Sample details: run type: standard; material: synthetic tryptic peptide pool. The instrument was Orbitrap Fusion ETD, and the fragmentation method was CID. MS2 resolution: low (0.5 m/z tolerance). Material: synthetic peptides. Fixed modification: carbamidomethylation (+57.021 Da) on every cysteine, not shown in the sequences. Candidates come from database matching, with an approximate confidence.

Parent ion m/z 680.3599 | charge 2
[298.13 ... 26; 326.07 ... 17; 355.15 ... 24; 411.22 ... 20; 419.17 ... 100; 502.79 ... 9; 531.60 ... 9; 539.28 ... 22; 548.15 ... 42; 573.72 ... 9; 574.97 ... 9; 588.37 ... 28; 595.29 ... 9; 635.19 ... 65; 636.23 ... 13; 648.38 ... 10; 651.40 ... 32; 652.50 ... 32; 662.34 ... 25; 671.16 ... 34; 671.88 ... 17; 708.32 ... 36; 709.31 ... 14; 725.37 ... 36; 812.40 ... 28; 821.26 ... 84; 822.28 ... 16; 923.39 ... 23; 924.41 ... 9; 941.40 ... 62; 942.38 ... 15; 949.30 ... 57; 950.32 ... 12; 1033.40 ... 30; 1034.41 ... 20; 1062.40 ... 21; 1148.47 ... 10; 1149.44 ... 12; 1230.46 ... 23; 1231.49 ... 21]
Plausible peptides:
#1 ALLLQWSEPM(+15.99)R	firm, 99%
PTMs: oxidation on M10
Formula: C61H98N16O17S
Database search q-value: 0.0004
Precursor neutral mass: 1358.705 Da
Order not fixed by the main ion series: A1-L2, P9-R11
Peak identities: y3 = 419.17; y6 = 821.26; y5 = 635.19; b8 = 941.40; y7 = 949.30; y4 = 548.15; b6-NH3 = 708.32; b6 = 725.37; parent-H2O(2+) = 671.16; b7 = 812.40; y9(2+) = 588.37; b3 = 298.13; b8-H2O = 923.39; b5 = 539.28; y8 = 1062.40; b4 = 411.22; y6+i = 822.28; b8+i = 942.38; b6-NH3+i = 709.31; y5+i = 636.23; y7+i = 950.32; y8(2+) = 531.60